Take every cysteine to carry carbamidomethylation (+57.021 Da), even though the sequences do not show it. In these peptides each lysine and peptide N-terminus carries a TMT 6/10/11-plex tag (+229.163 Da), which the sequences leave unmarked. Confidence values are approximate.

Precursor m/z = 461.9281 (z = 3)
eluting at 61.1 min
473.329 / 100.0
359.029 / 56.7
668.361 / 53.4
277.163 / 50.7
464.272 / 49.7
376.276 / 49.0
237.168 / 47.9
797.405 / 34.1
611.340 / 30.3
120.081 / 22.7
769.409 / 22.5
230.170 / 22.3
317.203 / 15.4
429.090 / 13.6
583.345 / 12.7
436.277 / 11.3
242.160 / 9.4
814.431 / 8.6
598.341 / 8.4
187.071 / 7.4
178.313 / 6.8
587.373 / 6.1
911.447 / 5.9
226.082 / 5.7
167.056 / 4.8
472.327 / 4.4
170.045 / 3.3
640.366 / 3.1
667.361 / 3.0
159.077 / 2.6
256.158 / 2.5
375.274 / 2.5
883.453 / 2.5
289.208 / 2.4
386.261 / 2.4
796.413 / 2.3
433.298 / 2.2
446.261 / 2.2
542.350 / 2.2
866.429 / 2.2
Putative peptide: SFFGENPK
Confidence: 0.99
Elemental formula: C59[13C]8H100N12[15N]2O17 | Calculated monoisotopic mass: 1382.7600 Da | Error: +1.8 ppm | Precursor neutral mass: 1382.762 Da | Order taken from the database: none
Fragment annotation: immonium F at 120.081, int GE-CO at 159.077, int GE at 187.071, whole tag at 230.170, y2++ at 237.168, a1 at 289.208, b1 at 317.203, y1 at 376.276, a2 at 436.277, b2-H2O at 446.261, b2 at 464.272, y2 at 473.329, a3 at 583.345, y3 at 587.373, b3 at 611.340, a4 at 640.366, b4 at 668.361, a5 at 769.409, b5 at 797.405, a6 at 883.453, b6 at 911.447

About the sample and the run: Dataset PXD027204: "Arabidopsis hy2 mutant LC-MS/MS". Species sampled: Arabidopsis thaliana. Recorded for this sample: strain: Col-4; material: seedlings; genotype: wild type; medium: half-strength Murashige and Skoog, 1% sucrose, agar; fraction: 5. Cleaved with trypsin. Mass spectrometer Orbitrap Fusion Lumos, fragmentation HCD.